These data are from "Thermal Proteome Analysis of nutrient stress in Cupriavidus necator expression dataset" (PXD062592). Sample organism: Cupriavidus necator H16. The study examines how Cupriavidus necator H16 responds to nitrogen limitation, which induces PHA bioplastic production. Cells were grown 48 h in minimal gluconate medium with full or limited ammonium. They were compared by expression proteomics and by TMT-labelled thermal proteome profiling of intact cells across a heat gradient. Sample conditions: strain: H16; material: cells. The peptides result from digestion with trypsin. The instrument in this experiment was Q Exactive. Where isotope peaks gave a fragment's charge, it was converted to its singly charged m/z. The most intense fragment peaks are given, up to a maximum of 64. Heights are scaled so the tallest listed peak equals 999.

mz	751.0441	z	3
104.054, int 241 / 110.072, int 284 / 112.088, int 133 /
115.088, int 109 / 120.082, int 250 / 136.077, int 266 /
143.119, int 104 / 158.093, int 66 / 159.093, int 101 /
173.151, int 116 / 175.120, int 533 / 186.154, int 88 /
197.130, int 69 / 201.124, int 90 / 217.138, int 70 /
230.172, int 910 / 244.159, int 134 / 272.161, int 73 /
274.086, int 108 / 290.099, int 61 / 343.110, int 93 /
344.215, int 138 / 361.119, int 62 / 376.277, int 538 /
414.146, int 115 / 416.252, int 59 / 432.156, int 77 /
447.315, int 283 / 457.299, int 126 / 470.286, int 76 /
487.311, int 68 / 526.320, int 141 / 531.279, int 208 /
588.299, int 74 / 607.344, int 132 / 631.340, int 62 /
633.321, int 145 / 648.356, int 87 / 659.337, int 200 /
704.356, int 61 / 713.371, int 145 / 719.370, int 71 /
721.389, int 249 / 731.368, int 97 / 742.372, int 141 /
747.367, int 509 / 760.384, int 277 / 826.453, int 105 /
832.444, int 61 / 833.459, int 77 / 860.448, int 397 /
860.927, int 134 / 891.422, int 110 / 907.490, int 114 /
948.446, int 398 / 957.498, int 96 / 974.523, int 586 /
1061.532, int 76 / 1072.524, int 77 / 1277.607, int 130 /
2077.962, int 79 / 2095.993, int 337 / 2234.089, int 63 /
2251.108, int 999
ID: [TMT6plex]-WDGATMGLTDMINEGVRR 0.99
Modifications: a TMT 6/10/11-plex tag on the N-terminus
Chemical formula: C92[13C]4H156N27[15N]O30S2
Theoretical neutral mass: 2250.1088 Da
Matched intensity: 52%
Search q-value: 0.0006
Precursor neutral mass: 2250.110 Da
Order not shown by the fragments: T9-D10, M11-E14, G15-R17
Ion assignments:
m/z 175.12: y1 +R
m/z 487.31: y4 +GVR
m/z 244.16: y4++
m/z 974.52: y8
m/z 860.93: y16++
m/z 416.25: b1 +[TMT6plex]-W
m/z 531.28: b2 +D
m/z 588.30: b3 +G
m/z 659.34: b4 +A
m/z 760.38: b5 +T
m/z 891.42: b6 +M
m/z 948.45: b7 +G
m/z 1061.53: b8 +L
m/z 1277.61: b10 +TD
m/z 158.09: y1-NH3
m/z 470.29: y4-NH3
m/z 713.37: y6-NH3
m/z 826.45: y7-NH3
m/z 957.50: y8-NH3
m/z 1072.52: y9-NH3
m/z 742.37: b5-H2O
m/z 631.34: a4
m/z 2251.11: precursor
m/z 272.16: int GLT
m/z 104.05: imm(M)
m/z 112.09: imm(R-NH3)
m/z 159.09: imm(W)
m/z 230.17: tag ion